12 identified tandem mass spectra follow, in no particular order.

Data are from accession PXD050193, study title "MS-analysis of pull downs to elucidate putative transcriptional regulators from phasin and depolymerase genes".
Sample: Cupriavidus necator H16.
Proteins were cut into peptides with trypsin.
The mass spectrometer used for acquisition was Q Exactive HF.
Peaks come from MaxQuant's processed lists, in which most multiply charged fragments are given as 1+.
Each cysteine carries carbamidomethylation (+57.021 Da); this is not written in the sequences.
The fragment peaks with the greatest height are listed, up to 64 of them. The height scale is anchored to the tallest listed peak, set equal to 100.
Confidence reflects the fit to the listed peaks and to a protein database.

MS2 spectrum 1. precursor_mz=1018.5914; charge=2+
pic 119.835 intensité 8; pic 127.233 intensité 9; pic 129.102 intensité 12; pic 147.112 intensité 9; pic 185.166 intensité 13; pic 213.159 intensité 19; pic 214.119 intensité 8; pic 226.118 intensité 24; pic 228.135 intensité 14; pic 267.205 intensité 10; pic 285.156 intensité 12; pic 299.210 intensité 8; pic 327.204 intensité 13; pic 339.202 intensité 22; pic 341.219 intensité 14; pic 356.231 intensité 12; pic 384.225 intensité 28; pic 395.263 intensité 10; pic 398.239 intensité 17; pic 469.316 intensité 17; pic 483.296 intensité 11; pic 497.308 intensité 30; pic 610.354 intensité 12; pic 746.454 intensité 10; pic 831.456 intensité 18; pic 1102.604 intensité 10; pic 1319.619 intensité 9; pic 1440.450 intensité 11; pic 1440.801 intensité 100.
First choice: IVAGVGVPQITAVSNVAEALK 90%
Modifications: none; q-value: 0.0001; Protein match: Inosine-5'-monophosphate dehydrogenase (guaB, Q0KA41); Taxon: Cupriavidus necator; Residues whose order the peaks leave open: I1-V2, A3-G4, V5-G6, P8-I10, T11-V13, S14-L20
Fragment matches: y14 (1440.80) | b6 (497.31) | int. PQ (226.12) | int. PQI (339.20) | b2 (213.16) | y8 (831.46) | a6 (469.32) | int. VAG (228.14) | b4 (341.22) | int. VAGV (327.20) | a2 (185.17) | int. PQITAV (610.35) | int. NVA (285.16) | y1-H2O (129.10) | y11 (1102.60) | y1 (147.11) | int. NV (214.12)

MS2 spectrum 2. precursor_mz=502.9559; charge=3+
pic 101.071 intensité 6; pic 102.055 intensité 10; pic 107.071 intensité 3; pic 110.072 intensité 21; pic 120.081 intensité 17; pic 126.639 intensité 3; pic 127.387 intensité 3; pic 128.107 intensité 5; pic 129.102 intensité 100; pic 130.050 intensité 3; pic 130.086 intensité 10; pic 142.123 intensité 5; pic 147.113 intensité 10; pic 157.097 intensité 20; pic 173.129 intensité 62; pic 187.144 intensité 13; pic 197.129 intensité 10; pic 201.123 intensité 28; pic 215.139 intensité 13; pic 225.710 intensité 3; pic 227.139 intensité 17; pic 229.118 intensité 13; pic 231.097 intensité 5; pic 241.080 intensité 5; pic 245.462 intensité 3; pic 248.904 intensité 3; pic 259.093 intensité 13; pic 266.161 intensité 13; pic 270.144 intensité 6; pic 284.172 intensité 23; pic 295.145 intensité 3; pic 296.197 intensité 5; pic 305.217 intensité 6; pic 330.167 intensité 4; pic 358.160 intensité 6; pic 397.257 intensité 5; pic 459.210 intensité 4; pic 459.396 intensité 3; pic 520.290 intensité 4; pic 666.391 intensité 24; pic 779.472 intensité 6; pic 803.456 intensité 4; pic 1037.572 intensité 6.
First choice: GVITVEELPTAIHK 99%
Modifications: none; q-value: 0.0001; Protein match: DUF1840 domain-containing protein (H16_A0158, Q0KFB1); Taxon: Cupriavidus necator; Residues whose order the peaks leave open: G1-V2, I3-V5, P9-A11
Fragment matches: a2 (129.10) | int. TV-CO (173.13) | int. TV (201.12) | y6 (666.39) | y2 (284.17) | imm. H (110.07) | b2 (157.10) | int. IT (215.14) | int. IT-CO (187.14) | int. EE (259.09) | int. VE (229.12) | y2-H2O (266.16) | y1 (147.11) | imm. E (102.06) | int. IT-H2O (197.13) | y1-NH3 (130.09) | int. VEE (358.16) | y9 (1037.57) | y7 (779.47) | int. PTA (270.14) | int. EE-H2O (241.08) | int. EE-CO (231.10) | y3 (397.26) | int. PTAIH (520.29) | int. TVE (330.17) | int. TVEE (459.21)

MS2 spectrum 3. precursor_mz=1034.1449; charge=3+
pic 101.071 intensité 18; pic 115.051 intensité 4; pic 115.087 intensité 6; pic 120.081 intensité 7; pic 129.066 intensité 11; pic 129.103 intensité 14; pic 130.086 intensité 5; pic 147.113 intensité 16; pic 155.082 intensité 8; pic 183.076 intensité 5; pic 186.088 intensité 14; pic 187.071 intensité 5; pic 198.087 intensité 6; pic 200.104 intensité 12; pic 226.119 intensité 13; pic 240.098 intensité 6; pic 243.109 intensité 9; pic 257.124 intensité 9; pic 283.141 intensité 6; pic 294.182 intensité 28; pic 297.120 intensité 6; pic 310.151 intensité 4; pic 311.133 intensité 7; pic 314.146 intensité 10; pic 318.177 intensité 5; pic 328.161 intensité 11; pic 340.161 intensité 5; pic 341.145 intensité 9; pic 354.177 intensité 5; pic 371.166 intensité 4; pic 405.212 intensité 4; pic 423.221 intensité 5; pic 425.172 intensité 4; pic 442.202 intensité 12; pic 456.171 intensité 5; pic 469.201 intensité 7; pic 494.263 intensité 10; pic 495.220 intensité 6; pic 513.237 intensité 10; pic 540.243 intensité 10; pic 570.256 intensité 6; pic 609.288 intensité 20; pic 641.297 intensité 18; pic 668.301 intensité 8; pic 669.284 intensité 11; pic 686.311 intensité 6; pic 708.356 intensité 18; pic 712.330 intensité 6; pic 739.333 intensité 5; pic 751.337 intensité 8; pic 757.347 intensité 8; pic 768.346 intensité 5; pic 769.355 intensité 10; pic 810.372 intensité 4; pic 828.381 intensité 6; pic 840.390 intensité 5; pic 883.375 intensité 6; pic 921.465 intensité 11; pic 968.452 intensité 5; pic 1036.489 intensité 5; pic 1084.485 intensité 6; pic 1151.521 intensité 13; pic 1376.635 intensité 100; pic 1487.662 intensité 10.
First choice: AGEGATAGAAAGAGAAGGQQAQPQDDNVVDAEFK 90%
Modifications: none; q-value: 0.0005; Protein match: Chaperone protein DnaK (dnaK, Q0K757); Taxon: Cupriavidus necator; Residues whose order the peaks leave open: A1-G2, E3-A9, G12-Q22, P23-Q24, N27-V28
Fragment matches: y12 (1376.64) | y2 (294.18) | y5 (609.29) | a2 (101.07) | y6 (708.36) | y1 (147.11) | int. GQ (186.09) | y1-H2O (129.10) | int. QP (226.12) | y10 (1151.52) | int. QA (200.10) | int. PQDDNV (669.28) | y8 (921.47) | int. QQA (328.16) | b2 (129.07) | y4 (494.26) | int. GQQ (314.15) | b7-H2O (540.24) | y13-NH3 (1487.66) | int. PQD (341.15) | int. GGQ (243.11) | int. QQ (257.12) | b9-H2O (668.30) | b10 (757.35) | imm. F (120.08) | b6-H2O (469.20) | b11 (828.38) | b9 (686.31) | b3-H2O (240.10) | b4-H2O (297.12) | y1-NH3 (130.09) | y3 (423.22) | int. GE (187.07) | y9 (1036.49) | b10-H2O (739.33) | int. QPQ (354.18) | int. PQDD (456.17) | int. GG (115.05) | int. GGQQ (371.17) | b11-H2O (810.37) | y3-H2O (405.21)

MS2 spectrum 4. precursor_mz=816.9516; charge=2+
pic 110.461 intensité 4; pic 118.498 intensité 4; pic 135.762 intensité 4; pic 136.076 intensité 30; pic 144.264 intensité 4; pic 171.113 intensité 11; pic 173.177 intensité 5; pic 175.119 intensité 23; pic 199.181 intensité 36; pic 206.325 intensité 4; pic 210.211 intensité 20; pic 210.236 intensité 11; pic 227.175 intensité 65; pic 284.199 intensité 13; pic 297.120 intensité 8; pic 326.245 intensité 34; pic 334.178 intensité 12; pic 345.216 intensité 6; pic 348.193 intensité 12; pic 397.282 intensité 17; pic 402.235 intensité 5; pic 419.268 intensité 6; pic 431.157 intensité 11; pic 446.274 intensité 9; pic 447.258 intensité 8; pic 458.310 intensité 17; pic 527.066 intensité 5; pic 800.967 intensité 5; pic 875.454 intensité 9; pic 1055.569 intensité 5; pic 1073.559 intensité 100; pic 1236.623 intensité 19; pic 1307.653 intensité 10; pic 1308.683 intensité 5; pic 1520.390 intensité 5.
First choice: LIVAYPTGGISDTVAR 90%
Modifications: none; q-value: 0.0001; Residues whose order the peaks leave open: P6-T7, G8-D12, T13-A15
Fragment matches: y11 (1073.56) | b2 (227.18) | a2 (199.18) | b3 (326.25) | imm. Y (136.08) | y1 (175.12) | y12 (1236.62) | b4 (397.28) | int. IVA (284.20) | int. VAY (334.18) | int. VA (171.11) | y13 (1307.65) | y9 (875.45) | y4 (446.27) | int. IVAY (447.26)

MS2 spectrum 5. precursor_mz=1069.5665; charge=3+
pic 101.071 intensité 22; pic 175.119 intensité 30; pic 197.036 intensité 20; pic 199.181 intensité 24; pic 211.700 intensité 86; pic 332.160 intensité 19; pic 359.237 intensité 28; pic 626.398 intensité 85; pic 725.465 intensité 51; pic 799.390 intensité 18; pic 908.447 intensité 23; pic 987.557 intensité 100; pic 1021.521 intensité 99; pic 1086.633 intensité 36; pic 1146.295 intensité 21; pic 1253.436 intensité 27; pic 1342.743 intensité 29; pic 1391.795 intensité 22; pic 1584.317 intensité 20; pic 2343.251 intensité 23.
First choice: LLAEADSHALPYAVQDGLQQVFDVPAVALR 90%
Modifications: none; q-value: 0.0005; Protein match: DUF484 family protein (H16_A0118, Q0KFF1); Taxon: Cupriavidus necator; Residues whose order the peaks leave open: L1-A9, P11-L18, F22-D23, P25-V27, A28-L29
Fragment matches: y9 (987.56) | b10 (1021.52) | y6 (626.40) | y7 (725.47) | y10 (1086.63) | y1 (175.12) | y12 (1342.74) | y3 (359.24) | a2 (199.18) | b9 (908.45) | imm. Q (101.07) | int. PYA (332.16)

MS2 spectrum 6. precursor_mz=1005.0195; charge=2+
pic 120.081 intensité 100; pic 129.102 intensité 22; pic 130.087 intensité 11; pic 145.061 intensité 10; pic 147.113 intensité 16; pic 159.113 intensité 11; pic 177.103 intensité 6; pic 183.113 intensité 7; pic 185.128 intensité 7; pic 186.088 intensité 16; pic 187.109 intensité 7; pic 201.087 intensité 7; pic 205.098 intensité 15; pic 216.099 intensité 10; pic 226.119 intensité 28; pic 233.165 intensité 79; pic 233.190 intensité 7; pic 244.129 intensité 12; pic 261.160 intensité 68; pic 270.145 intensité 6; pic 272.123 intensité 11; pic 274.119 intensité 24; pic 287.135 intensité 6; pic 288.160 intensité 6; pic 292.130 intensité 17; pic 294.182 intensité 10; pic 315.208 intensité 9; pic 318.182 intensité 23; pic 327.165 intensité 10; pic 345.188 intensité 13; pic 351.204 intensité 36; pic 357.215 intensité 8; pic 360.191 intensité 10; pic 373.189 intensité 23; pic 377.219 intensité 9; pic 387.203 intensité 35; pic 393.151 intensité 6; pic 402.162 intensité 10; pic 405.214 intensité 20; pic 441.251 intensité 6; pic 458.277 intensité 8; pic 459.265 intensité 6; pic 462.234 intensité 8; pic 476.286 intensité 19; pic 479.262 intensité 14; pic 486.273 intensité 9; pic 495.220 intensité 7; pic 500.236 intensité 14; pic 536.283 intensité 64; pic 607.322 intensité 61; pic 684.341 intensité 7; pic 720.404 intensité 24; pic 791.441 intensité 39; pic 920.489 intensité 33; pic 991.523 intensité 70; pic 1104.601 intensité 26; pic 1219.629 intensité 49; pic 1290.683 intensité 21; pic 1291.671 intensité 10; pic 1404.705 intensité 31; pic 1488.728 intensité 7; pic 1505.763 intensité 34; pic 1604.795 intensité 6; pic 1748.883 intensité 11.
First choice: LFGSVTNADIAEALAGQGFK 99%
Modifications: none; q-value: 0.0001; Protein match: Large ribosomal subunit protein bL9 (rplI, Q0K9E8); Taxon: Cupriavidus necator; Residues whose order the peaks leave open: L1-F2, N7-A8
Fragment matches: imm. F (120.08) | a2 (233.17) | y10 (991.52) | b2 (261.16) | y5 (536.28) | y6 (607.32) | y12 (1219.63) | y8 (791.44) | y3 (351.20) | b4-H2O (387.20) | y15 (1505.76) | y9 (920.49) | y14 (1404.71) | int. GSV-H2O (226.12) | y11 (1104.60) | int. FGS-H2O (274.12) | y7 (720.40) | b3 (318.18) | y1-H2O (129.10) | b4 (405.21) | int. FGS (292.13) | int. NA (186.09) | y1 (147.11) | int. FG (205.10) | y4 (479.26) | int. GSV (244.13) | int. SV-CO (159.11) | int. AEA (272.12) | y1-NH3 (130.09) | y18 (1748.88) | y2 (294.18) | int. TN (216.10) | int. GS (145.06) | int. TNAD (402.16) | b5-H2O (486.27) | a4 (377.22) | y4-NH3 (462.23) | y15-NH3 (1488.73) | int. IA (185.13) | int. AE (201.09) | int. SV (187.11) | int. TNA (287.14) | int. FG-CO (177.10)

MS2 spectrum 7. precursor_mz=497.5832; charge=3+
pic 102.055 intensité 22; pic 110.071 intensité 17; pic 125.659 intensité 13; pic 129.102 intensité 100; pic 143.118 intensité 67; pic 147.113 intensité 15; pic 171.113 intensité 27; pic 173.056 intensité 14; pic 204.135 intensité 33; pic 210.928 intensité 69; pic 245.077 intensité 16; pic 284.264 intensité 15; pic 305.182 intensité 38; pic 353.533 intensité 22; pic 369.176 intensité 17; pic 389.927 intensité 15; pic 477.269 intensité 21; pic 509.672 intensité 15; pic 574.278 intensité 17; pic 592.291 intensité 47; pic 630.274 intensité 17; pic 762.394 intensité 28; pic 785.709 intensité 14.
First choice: GKAEDEVGLDTATGK 99%
Modifications: none; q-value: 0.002; Protein match: GDP-mannose 4,6-dehydratase (gmd, Q0K7P5); Taxon: Cupriavidus necator; Residues whose order the peaks leave open: G1-E6, G8-L9, T11-A12
Fragment matches: y1-H2O (129.10) | y6 (592.29) | y3 (305.18) | y2 (204.14) | y8 (762.39) | imm. E (102.06) | y5 (477.27) | b6 (630.27) | y6-H2O (574.28) | b4-NH3 (369.18) | y1 (147.11)

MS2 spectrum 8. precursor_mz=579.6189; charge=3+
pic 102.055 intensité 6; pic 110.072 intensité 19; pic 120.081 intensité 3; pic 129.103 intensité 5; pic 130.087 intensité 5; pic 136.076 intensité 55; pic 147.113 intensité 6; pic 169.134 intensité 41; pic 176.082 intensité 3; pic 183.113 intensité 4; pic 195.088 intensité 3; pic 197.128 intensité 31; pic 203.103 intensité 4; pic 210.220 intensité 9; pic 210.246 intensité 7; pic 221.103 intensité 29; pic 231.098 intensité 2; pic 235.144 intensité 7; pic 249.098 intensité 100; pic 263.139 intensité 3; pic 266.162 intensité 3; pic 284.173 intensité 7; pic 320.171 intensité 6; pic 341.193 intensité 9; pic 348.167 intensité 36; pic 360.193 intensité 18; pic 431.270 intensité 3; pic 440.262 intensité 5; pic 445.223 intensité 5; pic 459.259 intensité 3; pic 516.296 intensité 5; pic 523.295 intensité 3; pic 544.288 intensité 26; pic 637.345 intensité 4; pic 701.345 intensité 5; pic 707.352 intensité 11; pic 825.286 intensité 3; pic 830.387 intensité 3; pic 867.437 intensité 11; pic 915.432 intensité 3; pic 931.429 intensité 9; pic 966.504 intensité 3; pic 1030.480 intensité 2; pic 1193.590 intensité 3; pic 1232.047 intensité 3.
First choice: [-17.0265]-QHVPVYVTENM[+15.9949]VGHK 99%
Modifications: cyclisation to pyroglutamate on the N-terminus and oxidation on M11; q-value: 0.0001; Protein match: Small ribosomal subunit protein uS19 (rpsS, Q0K623); Taxon: Cupriavidus necator; Residues whose order the peaks leave open: Q1-H2, N10-M11
Fragment matches: b2 (249.10) | imm. Y (136.08) | int. VP-CO (169.13) | b3 (348.17) | int. VP (197.13) | a2 (221.10) | b5 (544.29) | imm. H (110.07) | int. PVY (360.19) | y8-CH4SO (867.44) | b6 (707.35) | y3 (341.19) | y8 (931.43) | int. VY-CO (235.14) | y2 (284.17) | y1 (147.11) | a3 (320.17) | imm. E (102.06) | y6 (701.35) | y1-NH3 (130.09) | y1-H2O (129.10) | a5 (516.30) | y4 (440.26) | b4 (445.22) | int. TE-CO (203.10) | y6-CH4SO (637.35) | int. VPVY (459.26) | int. VY (263.14) | y2-H2O (266.16) | y7 (830.39) | int. GH (195.09) | y9-CH4SO (966.50) | int. TE (231.10)

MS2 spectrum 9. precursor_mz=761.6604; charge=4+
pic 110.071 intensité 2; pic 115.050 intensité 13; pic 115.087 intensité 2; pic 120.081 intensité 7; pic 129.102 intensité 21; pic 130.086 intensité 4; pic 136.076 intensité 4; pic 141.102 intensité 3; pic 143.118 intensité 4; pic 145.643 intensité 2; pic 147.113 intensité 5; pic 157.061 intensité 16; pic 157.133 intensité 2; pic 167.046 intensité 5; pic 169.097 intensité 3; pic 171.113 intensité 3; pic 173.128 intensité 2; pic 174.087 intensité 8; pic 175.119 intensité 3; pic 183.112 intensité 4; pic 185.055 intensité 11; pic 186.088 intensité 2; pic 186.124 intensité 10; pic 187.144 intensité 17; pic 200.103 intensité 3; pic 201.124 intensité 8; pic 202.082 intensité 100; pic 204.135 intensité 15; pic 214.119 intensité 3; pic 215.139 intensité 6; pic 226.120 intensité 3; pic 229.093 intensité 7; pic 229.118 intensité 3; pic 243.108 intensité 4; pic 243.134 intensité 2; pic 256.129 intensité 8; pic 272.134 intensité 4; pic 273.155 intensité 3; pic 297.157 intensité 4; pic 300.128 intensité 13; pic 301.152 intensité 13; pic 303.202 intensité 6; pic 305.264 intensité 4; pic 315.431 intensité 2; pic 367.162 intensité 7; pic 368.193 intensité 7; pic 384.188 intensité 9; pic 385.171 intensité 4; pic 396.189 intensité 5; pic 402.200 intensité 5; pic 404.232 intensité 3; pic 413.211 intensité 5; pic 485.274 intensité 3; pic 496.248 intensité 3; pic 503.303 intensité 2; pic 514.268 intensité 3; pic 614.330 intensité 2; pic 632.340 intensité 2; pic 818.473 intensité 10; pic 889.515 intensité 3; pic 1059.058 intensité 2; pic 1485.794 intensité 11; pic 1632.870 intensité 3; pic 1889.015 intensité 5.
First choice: SNVTLGGNAIEVAGKFPQAGDKAPAFSLVGK 90%
Modifications: none; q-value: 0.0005; Protein match: Thiol peroxidase (tpx, Q0K6X1); Taxon: Cupriavidus necator; Residues whose order the peaks leave open: S1-N2, L5-I10, E11-V12, A13-K15, P17-K22, P24-L28
Fragment matches: b2 (202.08) | y1-H2O (129.10) | int. TL-CO (187.14) | y2 (204.14) | int. GG (115.05) | b3 (301.15) | int. GGNA (300.13) | b2-NH3 (185.06) | y15 (1485.79) | y2-H2O (186.12) | y8 (818.47) | b4-H2O (384.19) | a2 (174.09) | int. VT (201.12) | int. GGN (229.09) | imm. F (120.08) | y3 (303.20) | int. TL (215.14) | y19 (1889.02) | b4 (402.20) | y1 (147.11) | int. GNA (243.11) | y1-NH3 (130.09) | b4-NH3 (385.17) | int. PQA (297.16) | int. VT-H2O (183.11) | int. LG-CO (143.12) | int. LG (171.11) | a3 (273.16) | int. AGKF (404.23) | y16 (1632.87) | int. QA (200.10) | int. PQ (226.12) | y9 (889.52) | int. EV (229.12) | int. NV (214.12) | int. AP-CO (141.10) | int. AP (169.10) | int. NA (186.09) | y21 2+ (1059.06) | int. VT-CO (173.13) | int. IE (243.13)

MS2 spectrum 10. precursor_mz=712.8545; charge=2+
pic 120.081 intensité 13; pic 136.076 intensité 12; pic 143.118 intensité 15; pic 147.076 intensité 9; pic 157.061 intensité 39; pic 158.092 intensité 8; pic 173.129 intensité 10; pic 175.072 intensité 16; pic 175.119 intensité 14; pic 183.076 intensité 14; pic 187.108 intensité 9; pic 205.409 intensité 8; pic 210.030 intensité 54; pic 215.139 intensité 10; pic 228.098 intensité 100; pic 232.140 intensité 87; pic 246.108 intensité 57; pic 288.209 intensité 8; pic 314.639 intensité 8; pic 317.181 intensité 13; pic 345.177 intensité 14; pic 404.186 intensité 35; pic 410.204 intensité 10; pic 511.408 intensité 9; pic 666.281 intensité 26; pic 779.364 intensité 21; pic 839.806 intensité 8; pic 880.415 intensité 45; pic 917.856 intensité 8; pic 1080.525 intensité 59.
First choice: SSAVSLTLFDGDGR 99%
Modifications: none; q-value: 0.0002; Protein match: Endoribonuclease YbeY (ybeY, A0AAE5ZC53); Taxon: Cupriavidus necator; Residues whose order the peaks leave open: S5-L6, F9-D10, G11-D12
Fragment matches: b3-H2O (228.10) | y2 (232.14) | y10 (1080.53) | b3 (246.11) | y8 (880.42) | b2-H2O (157.06) | y4 (404.19) | y6 (666.28) | y7 (779.36) | b2 (175.07) | y1 (175.12) | b4 (345.18) | a4 (317.18) | imm. F (120.08) | int. LT (215.14) | a2 (147.08) | int. VS (187.11) | y1-NH3 (158.09)

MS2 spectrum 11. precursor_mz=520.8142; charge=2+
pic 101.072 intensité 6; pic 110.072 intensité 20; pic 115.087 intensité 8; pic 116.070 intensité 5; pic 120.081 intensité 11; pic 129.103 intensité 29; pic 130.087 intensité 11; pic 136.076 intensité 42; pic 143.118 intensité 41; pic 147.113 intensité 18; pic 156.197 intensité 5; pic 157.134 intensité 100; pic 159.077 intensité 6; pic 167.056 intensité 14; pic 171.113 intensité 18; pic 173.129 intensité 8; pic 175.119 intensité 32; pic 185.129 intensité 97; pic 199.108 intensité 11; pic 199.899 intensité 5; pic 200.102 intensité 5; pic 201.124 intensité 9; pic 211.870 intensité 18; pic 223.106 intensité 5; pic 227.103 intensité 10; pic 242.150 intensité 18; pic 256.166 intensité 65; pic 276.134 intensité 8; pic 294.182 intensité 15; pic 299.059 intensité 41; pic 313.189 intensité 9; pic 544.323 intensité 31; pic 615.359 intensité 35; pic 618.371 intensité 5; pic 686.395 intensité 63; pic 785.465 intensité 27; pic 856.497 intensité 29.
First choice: ALAVAAGALQR 99%
Modifications: none; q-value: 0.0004; Protein match: GTP cyclohydrolase (H16_B1597, Q0K0U2); Taxon: Cupriavidus necator; Residues whose order the peaks leave open: A1-L2, G7-Q10
Fragment matches: a2 (157.13) | b2 (185.13) | b3 (256.17) | y7 (686.40) | int. AV-CO (143.12) | y6 (615.36) | y1 (175.12) | y5 (544.32) | y9 (856.50) | y8 (785.47) | int. AV (171.11) | int. LQ (242.15) | int. ALQ (313.19) | imm. Q (101.07) | int. AAG (200.10)

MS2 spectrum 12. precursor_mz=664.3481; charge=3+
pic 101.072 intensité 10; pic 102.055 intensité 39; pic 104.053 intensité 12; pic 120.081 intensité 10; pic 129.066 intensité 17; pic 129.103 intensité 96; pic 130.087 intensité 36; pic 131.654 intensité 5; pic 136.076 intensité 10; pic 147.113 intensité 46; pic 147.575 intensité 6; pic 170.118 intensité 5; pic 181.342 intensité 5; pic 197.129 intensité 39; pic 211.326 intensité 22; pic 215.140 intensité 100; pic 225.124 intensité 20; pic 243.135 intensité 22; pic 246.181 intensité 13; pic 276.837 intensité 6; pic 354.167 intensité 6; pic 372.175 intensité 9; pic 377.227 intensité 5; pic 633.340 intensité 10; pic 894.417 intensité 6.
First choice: EIELKDKLQNM[+15.9949]GAQMVK 90%
Modifications: oxidation on M11; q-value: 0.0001; Protein match: Chaperonin GroEL (groEL, Q0KDR7); Taxon: Cupriavidus necator; Residues whose order the peaks leave open: E1-I2, L4-Q9, N10-M11, G12-Q14
Fragment matches: a2 (215.14) | y1-H2O (129.10) | y1 (147.11) | a1 (102.06) | y1-NH3 (130.09) | b2 (243.14) | b2-H2O (225.12) | int. GA (129.07) | y2 (246.18) | imm. M (104.05) | y6 (633.34) | imm. Q (101.07) | b3 (372.18) | y8 (894.42) | b3-H2O (354.17) | y3 (377.23)